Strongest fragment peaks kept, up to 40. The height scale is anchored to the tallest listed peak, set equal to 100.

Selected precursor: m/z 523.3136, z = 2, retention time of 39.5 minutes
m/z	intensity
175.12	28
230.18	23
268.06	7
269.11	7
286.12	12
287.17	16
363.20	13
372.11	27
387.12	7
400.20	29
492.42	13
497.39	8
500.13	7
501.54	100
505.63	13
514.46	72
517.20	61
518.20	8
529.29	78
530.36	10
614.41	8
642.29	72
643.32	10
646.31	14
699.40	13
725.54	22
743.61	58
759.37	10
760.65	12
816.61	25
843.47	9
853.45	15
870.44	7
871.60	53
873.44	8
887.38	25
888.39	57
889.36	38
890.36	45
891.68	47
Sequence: [+229.1629]-GLELTQR
Conf.: confident, 99%
Molecular formula: C42[13C]4H81N12[15N]O14; Explained intensity: 48%; Bond coverage: 5 of 6; Precursor neutral mass: 1044.613 Da; Order not fixed by the main ion series: T5-Q6
Annotation:
175.12,y1
286.12,y2-NH3
287.17,b1
387.12,y3-NH3
400.20,b2
500.13,y4-NH3
514.46,p-H2O^2
517.20,y4
518.20,y4 isotope
529.29,b3
530.36,b3 isotope
614.41,a4
642.29,b4
643.32,b4 isotope
646.31,y5
759.37,y6
843.47,a6
853.45,b6-H2O
871.60,b6

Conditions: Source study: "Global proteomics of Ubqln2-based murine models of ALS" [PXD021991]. Organisms in this study: Homo sapiens and Mus musculus. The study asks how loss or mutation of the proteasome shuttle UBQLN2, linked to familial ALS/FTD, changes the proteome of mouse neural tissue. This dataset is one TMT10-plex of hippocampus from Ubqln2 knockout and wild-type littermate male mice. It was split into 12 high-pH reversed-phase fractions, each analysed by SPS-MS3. Conditions of this sample: material: hippocampus; tmt channels: Ubqln2 knockout and wild type littermates mixed; method: TMT10-plex SPS-MS3, Orbitrap Fusion; fraction: 4. Peptides were generated by digestion with trypsin. MS2 fragmentation method: CID. Expect fragment mass errors of up to 0.5 m/z.